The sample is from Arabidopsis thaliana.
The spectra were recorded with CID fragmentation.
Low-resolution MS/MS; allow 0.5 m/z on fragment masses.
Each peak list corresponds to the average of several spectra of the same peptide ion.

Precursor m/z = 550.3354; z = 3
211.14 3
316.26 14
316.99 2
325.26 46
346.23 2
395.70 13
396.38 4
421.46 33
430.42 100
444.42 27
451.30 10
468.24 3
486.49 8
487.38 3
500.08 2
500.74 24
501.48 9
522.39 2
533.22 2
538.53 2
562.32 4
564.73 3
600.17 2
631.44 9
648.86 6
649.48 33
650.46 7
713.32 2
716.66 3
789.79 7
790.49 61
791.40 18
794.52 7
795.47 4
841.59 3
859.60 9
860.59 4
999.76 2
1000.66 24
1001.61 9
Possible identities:
1. (+304.21)-TMGPVPLPTK(+304.21) [very likely]
Calculated monoisotopic mass: 1647.9843 Da | Intensity explained: 82% | Taxon: Arabidopsis thaliana
Ions assigned: y3++ 325.26, b5++ 395.70, y5-H2O++ 421.46, y5++ 430.42, b6++ 444.42, y1 451.30, b7++ 500.74, y3-H2O 631.44, y3 649.48, y3 13C 650.46, b5 790.49, b5 13C 791.40, y5-H2O 841.59, y5 859.60, y5 13C 860.59, b7 1000.66, b7 13C 1001.61